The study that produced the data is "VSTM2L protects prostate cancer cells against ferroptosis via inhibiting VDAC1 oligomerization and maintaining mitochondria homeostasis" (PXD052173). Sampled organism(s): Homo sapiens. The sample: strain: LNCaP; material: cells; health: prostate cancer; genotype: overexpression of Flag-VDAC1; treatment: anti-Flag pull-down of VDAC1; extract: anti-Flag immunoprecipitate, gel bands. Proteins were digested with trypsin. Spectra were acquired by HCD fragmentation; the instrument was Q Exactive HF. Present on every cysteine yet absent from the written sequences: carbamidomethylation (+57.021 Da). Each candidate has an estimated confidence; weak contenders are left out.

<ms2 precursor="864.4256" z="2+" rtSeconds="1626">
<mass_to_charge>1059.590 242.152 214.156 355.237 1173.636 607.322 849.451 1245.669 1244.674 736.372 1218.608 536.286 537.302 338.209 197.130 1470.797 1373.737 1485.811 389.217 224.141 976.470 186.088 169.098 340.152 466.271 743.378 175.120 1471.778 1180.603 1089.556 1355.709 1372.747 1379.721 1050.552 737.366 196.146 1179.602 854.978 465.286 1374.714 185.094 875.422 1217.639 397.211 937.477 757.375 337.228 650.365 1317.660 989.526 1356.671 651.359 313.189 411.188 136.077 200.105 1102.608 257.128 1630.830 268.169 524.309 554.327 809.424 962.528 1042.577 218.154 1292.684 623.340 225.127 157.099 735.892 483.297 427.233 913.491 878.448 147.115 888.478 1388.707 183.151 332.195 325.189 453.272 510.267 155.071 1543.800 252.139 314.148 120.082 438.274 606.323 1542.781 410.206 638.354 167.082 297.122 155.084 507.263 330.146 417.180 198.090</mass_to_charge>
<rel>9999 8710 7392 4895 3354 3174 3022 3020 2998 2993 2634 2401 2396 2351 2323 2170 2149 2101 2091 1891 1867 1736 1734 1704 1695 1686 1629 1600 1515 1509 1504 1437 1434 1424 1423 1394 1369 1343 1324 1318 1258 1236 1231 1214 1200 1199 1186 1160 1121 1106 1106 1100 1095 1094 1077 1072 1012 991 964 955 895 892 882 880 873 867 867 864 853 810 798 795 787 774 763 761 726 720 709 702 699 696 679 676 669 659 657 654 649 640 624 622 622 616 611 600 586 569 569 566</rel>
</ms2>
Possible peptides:
1. [Formyl]-DVPAVEITHTFWER	35%
Fragment annotation: [(175.120, "y1 +R"), (875.422, "y6"), (976.470, "y7 +T"), (1089.556, "y8 +I"), (1218.608, "y9 +E"), (1317.660, "y10 +V"), (1388.707, "y11 +A"), (743.378, "y12(2+) +P"), (340.152, "b3 +[Formyl]-DVP"), (411.188, "b4 +A"), (120.082, "Imm-F")]